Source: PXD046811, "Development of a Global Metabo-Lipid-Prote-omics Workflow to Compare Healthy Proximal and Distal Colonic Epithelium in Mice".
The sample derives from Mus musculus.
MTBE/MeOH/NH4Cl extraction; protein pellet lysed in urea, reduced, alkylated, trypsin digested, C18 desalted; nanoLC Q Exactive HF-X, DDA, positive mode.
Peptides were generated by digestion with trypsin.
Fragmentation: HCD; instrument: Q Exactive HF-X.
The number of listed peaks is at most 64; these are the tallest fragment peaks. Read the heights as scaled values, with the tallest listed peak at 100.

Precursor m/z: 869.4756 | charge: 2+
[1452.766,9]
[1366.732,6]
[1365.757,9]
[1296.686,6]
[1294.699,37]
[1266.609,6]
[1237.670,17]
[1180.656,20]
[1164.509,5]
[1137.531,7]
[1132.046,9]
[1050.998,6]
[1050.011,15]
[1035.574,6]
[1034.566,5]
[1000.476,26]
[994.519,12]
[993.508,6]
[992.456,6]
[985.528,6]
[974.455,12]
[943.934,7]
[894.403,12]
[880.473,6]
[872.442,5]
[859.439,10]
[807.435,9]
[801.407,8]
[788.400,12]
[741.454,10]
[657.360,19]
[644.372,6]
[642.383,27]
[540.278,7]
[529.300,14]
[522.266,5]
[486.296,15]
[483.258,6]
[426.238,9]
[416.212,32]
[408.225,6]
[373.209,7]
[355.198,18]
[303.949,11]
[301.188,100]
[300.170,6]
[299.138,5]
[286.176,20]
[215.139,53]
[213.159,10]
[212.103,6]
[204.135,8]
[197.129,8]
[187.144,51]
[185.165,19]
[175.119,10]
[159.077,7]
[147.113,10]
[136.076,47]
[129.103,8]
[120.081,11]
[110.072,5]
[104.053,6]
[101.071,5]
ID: TLASAGGPDNLVLLDPGK
Match probability: 99%
Modifications: none
Backbone bonds with an ion: 13 of 17
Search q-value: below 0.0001
Source protein: Alpha-adducin (Add1, Q9QYC0)
Residues: 331-348
Precursor neutral mass: 1736.937 Da
Order taken from the database: T1-L2, P8-L11
Ions assigned:
mz,ion
129.103,y1-H2O+
147.113,y1+
159.077,internal-AS
185.165,internal-LV-CO
187.144,a2+
197.129,b2-H2O+
204.135,y2+
212.103,internal-GGP
213.159,internal-LV
215.139,b2+
286.176,b3+
301.188,y3+
355.198,b4-H2O+
373.209,b4+
416.212,y4+
426.238,b5-H2O+
483.258,b6-H2O+
529.300,y5+
540.278,b7-H2O+
642.383,y6+
741.454,y7+
1180.656,y11+
1237.670,y12+
1294.699,y13+
1452.766,y15+